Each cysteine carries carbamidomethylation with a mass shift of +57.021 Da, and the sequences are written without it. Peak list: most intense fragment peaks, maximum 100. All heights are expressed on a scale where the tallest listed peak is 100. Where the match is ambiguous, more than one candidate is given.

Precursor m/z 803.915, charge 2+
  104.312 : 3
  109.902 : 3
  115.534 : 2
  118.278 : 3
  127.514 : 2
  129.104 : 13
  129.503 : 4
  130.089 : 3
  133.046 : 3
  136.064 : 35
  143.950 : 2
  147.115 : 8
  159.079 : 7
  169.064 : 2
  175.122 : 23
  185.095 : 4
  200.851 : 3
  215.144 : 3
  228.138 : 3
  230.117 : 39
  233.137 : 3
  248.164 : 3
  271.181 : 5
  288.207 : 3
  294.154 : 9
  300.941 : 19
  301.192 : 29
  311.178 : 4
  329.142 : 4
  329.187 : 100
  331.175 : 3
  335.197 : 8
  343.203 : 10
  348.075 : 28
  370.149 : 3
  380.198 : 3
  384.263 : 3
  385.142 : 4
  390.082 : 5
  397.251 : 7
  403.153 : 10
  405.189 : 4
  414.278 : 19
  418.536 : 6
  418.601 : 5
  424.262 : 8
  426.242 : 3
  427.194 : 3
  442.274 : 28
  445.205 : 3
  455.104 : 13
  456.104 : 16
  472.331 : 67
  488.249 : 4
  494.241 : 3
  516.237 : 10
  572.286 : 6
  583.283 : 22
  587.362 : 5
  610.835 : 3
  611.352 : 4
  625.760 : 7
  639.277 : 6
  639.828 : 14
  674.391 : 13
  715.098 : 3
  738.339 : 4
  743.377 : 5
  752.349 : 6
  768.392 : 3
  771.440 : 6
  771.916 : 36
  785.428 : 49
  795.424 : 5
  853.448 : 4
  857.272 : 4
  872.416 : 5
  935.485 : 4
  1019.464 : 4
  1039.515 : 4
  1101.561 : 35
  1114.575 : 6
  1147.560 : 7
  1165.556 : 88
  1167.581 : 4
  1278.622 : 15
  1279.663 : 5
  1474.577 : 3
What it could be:
1. TGAVIPSDKVTDEM[Oxidation]K	99%
Formula: C67H115N17O26S
Theoretical neutral mass: 1605.7920 Da
Source protein: Lipoteichoic acid synthase (ltaSB, A0A1D2LX46)
Taxon: Brochothrix thermosphacta
Residues the ladder does not order: T1-G2, P6-K9, T11-E13
Fragment ions: [(147.12, "y1"), (294.15, "y2"), (639.28, "y5"), (738.34, "y6"), (1165.56, "y10"), (583.28, "y10++"), (639.83, "y11++"), (159.08, "b2"), (230.12, "b3"), (329.19, "b4"), (442.27, "b5"), (129.10, "y1-H2O"), (130.09, "y1-NH3"), (405.19, "y3-H2O"), (1101.56, "y10-CH4SO"), (1147.56, "y10-H2O"), (311.18, "b4-H2O"), (424.26, "b5-H2O"), (426.24, "b9-H2O++"), (301.19, "a4"), (414.28, "a5"), (771.92, "p-CH4SO++"), (228.14, "GAV internal"), (343.20, "DKV internal"), (397.25, "VIPS internal")]

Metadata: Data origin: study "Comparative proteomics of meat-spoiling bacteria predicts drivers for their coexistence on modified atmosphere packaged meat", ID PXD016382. The enzyme used for digestion was trypsin. Measured on Q Exactive HF-X (HCD).